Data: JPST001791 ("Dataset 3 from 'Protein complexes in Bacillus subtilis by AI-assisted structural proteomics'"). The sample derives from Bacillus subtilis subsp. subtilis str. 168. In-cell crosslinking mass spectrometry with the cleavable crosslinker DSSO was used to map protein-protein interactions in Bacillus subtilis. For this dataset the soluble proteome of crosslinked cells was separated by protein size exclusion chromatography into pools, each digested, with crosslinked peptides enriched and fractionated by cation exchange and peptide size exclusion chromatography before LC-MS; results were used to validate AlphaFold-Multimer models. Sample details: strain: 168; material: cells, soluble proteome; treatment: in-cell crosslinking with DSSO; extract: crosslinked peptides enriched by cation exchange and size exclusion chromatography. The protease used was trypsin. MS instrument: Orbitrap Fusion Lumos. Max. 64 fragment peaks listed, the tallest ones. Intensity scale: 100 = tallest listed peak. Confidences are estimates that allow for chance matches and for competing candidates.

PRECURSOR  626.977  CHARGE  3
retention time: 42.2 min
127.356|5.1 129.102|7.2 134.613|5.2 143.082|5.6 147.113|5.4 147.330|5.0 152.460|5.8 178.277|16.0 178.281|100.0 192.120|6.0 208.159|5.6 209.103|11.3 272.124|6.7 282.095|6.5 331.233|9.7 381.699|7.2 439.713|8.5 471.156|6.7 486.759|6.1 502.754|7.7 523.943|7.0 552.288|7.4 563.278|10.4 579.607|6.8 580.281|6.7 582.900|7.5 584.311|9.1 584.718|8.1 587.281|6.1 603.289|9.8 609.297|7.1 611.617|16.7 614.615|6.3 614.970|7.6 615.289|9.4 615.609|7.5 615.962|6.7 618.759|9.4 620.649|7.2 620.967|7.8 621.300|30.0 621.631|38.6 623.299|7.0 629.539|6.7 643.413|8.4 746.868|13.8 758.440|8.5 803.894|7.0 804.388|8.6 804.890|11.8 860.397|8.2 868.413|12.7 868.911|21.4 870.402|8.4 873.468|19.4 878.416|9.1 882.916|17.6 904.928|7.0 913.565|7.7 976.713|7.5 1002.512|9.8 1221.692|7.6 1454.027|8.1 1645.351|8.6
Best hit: LPHGTQQDEDDAQLALK (99%)
Formula: C79H127N23O30 | Calculated mass: 1877.9119 Da | Intensity explained: 24% | Order not shown by the fragments: L1-Q6, A12-L14, A15-L16
Peak labels: [(147.113, "y1 +K"), (331.233, "y3 +AL"), (643.413, "y6 +AQL"), (758.440, "y7 +D"), (873.468, "y8 +D"), (1002.512, "y9 +E"), (623.299, "y11 2+ +QD"), (381.699, "b7 2+"), (618.759, "b11 2+"), (129.102, "y1-H2O"), (860.397, "b8-NH3"), (621.300, "p-NH3 3+"), (621.631, "p-NH3 3+ iso1")]